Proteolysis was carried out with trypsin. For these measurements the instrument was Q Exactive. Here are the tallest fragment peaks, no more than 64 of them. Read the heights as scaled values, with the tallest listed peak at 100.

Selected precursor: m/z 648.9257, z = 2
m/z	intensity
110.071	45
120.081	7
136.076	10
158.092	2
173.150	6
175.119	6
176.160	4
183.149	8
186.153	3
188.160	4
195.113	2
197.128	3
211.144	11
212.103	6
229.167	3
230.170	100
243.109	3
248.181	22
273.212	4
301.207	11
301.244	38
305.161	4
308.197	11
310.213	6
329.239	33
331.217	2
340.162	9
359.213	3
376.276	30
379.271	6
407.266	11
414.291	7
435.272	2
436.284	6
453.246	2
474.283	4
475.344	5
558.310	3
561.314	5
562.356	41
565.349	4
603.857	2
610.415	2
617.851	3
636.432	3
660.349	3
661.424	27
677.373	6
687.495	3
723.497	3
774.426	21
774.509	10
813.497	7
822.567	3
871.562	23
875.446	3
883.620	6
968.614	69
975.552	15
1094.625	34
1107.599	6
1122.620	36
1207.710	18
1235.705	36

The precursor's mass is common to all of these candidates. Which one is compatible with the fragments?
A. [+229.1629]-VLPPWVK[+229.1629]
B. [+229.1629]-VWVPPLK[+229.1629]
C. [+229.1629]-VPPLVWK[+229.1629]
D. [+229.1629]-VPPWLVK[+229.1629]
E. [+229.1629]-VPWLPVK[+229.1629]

Pick C, [+229.1629]-VPPLVWK[+229.1629]. Count the b and y ions that match: 6 for A, 3 for B, 9 for C, 7 for D and 6 for E.

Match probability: 99%
Assignments:
376.28 y1
562.36 y2
661.42 y3
774.51 y4
871.56 y5
436.28 y5++
968.61 y6
329.24 b1
636.43 b4
301.24 a1
308.20 PPL internal
310.21 PLV internal
407.27 PPLV internal
230.17 tag ion